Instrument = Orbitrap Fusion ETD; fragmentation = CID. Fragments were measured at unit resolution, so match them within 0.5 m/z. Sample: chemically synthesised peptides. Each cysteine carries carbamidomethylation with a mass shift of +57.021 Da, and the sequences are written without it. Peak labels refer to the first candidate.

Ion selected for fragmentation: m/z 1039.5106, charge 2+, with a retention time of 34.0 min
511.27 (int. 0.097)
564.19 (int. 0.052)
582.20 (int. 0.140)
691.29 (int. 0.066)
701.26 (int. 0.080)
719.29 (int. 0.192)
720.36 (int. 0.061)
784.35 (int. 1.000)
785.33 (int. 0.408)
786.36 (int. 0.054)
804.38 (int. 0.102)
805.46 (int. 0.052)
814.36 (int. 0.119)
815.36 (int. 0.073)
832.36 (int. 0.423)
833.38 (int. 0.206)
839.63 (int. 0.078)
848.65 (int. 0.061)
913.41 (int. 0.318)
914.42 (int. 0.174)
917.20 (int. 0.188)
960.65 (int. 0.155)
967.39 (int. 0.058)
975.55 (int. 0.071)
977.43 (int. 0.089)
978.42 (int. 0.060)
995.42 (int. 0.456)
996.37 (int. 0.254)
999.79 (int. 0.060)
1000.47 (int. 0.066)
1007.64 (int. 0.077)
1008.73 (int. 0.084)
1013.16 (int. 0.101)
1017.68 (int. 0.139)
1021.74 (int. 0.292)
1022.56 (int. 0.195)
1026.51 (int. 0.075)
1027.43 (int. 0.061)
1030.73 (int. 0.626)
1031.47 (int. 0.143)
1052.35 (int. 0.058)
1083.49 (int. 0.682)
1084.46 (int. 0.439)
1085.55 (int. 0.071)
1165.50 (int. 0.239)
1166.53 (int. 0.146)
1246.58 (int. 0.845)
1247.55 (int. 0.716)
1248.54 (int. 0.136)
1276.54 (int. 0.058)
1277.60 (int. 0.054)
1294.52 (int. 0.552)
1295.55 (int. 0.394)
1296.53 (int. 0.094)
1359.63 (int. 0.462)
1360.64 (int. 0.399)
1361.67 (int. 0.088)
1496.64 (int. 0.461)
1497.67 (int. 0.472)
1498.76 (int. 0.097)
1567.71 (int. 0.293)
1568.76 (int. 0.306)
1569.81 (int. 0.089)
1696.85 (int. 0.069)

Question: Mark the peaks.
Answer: 784.35 (y6), 913.41 (y7), 1026.51 (y8), 1083.49 (y9), 1246.58 (y10), 1359.63 (y11), 1496.64 (y12), 1567.71 (y13), 848.65 (y14²⁺), 917.20 (y15²⁺), 960.65 (y16²⁺), 511.27 (b5), 582.20 (b6), 719.29 (b7), 832.36 (b8), 995.42 (b9), 1052.35 (b10), 1165.50 (b11), 1294.52 (b12), 564.19 (b6-H2O), 701.26 (b7-H2O), 814.36 (b8-H2O), 977.43 (b9-H2O), 1276.54 (b12-H2O), 691.29 (a7), 804.38 (a8), 967.39 (a9), 1030.73 (parent-H2O²⁺), 1031.47 (parent-NH3²⁺), 720.36 (b7 isotope), 785.33 (y6 isotope), 833.38 (b8 isotope), 914.42 (y7 isotope), 996.37 (b9 isotope), 1027.43 (y8 isotope), 1084.46 (y9 isotope), 1166.53 (b11 isotope), 1247.55 (y10 isotope), 1295.55 (b12 isotope), 1360.64 (y11 isotope), 1497.67 (y12 isotope), 1568.76 (y13 isotope)

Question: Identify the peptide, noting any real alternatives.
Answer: GTSHQAHLYGLEPFTTYR
P(correct): 99%

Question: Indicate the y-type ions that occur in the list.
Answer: y6, y7, y8, y9, y10, y11, y12, y13, y14, y15 and y16.